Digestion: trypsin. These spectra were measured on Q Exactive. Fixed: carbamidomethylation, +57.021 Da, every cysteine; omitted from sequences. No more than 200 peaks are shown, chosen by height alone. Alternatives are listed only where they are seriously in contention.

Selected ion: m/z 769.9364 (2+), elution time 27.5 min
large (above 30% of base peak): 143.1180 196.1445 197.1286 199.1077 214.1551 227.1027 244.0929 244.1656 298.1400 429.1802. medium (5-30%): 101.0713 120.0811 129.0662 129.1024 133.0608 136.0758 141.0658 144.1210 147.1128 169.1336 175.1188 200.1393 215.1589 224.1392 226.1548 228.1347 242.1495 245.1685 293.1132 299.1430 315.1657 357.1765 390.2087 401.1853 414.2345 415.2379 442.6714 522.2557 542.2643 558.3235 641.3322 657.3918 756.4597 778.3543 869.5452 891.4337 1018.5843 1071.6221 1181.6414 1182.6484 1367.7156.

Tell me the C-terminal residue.
That is lysine (K).

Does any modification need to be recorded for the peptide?
No, none.

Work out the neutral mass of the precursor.
Subtract 1.00728 from the m/z and multiply the result by 2: 1537.858 Da.

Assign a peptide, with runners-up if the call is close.
QLPEAMIVVTGGVPK (near certain, 99%)

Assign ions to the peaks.
214.1551 a2 | 298.1400 internal PEA | 244.1656 y2 | 429.1802 internal PEAM | 129.1024 y1-H2O | 542.2643 internal PEAMI | 147.1128 y1 | 558.3235 y6 | 224.1392 b2-H2O | 756.4597 y8 | 226.1548 y2-H2O | 522.2557 b5-NH3 | 657.3918 y7 | 315.1657 internal VTGG | 641.3322 internal PEAMIV | 242.1495 b2 | 101.0713 a1 | 245.1685 y2 13C | 869.5452 y9 | 1071.6221 y11 | 415.2379 internal AMIV | 215.1589 a2 13C | 299.1430 internal PEA 13C

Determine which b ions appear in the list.
b2.

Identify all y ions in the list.
y1, y2, y6, y7, y8, y9 and y11.